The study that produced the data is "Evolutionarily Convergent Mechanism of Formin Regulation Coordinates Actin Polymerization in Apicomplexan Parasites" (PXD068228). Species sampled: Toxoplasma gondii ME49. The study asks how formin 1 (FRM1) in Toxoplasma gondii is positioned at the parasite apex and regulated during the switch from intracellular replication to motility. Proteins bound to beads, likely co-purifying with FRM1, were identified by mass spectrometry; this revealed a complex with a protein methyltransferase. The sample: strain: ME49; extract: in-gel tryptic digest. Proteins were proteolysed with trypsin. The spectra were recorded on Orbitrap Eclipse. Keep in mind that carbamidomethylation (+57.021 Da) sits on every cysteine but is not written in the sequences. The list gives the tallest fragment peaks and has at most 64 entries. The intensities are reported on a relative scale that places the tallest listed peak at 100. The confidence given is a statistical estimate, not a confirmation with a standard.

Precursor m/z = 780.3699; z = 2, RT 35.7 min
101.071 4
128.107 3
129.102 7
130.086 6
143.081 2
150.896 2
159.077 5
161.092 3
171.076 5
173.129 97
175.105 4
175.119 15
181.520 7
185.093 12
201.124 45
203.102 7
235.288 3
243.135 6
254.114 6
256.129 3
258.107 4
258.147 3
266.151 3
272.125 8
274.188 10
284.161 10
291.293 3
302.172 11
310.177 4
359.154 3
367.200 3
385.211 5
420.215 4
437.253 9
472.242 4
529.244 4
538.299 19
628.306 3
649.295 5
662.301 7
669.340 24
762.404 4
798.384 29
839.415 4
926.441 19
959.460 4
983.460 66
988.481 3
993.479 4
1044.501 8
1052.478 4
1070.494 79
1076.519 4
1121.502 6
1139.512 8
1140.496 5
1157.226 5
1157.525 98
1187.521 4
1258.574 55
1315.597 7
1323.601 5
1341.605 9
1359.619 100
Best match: TVTTSSGQEMTYVR
P(correct): 99%
Mods: none | Monoisotopic mass: 1558.7297 Da | Intensity explained: 81% | Bond coverage: 12 of 13 | Organism: Toxoplasma gondii
Peak assignments: 101.071 (imm(Q)); 173.129 (a2); 175.119 (y1); 185.093 (internal TT-H2O); 201.124 (b2); 203.102 (internal TT); 258.107 (internal QE); 274.188 (y2); 284.161 (b3-H2O); 302.172 (b3); 385.211 (b4-H2O); 437.253 (y3); 472.242 (b5-H2O); 538.299 (y4); 669.340 (y5); 798.384 (y6); 926.441 (y7); 983.460 (y8); 1052.478 (y9-H2O); 1070.494 (y9); 1139.512 (y10-H2O); 1140.496 (y10-NH3); 1157.525 (y10); 1258.574 (y11); 1341.605 (y12-H2O); 1359.619 (y12)